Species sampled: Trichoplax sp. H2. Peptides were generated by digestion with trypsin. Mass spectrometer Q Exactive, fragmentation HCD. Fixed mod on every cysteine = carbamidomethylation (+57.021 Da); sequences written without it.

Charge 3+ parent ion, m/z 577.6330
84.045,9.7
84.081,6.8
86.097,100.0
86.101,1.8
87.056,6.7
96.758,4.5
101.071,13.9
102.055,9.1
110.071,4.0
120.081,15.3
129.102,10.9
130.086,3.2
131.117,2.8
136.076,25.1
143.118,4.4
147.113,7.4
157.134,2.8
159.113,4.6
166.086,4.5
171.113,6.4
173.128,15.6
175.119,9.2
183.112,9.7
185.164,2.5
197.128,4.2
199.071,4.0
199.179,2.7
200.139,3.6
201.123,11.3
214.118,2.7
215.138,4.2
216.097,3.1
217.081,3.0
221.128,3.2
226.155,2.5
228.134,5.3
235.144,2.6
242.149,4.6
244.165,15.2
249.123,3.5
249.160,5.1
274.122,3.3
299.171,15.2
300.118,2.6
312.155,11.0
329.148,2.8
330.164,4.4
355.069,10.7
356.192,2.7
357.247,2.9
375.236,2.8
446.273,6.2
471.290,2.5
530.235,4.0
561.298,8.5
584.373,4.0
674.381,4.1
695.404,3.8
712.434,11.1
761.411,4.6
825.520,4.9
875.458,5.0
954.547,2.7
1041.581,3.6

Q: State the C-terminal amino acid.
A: Arginine, symbol R.

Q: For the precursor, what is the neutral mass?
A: 1729.877 Da, from (m/z − 1.00728) × 3.

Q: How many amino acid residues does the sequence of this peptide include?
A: A total of 15 residues.

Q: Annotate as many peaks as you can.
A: [(175.119, "y1 +R"), (375.236, "y3 +SI"), (446.273, "y4 +A"), (561.298, "y5 +D"), (674.381, "y6 +L"), (761.411, "y7 +S"), (875.458, "y8 +N"), (274.122, "b2 +IC"), (530.235, "b4 +QQ"), (356.192, "QQV internal"), (84.045, "Imm-Q-NH3"), (86.097, "Imm-L/I"), (87.056, "Imm-N"), (101.071, "Imm-Q")]

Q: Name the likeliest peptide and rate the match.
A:
1. ICQQVNINSLDASIR (0.99)
Further peaks fit a co-eluting peptide: LSEIQLNLPK, charge 2, m/z 577.84; its peaks: y1 147.113, b2 201.123, y2 244.165, b3 330.164, y3 357.247, y4 471.290, y5 584.373, y6 712.434, y7 825.520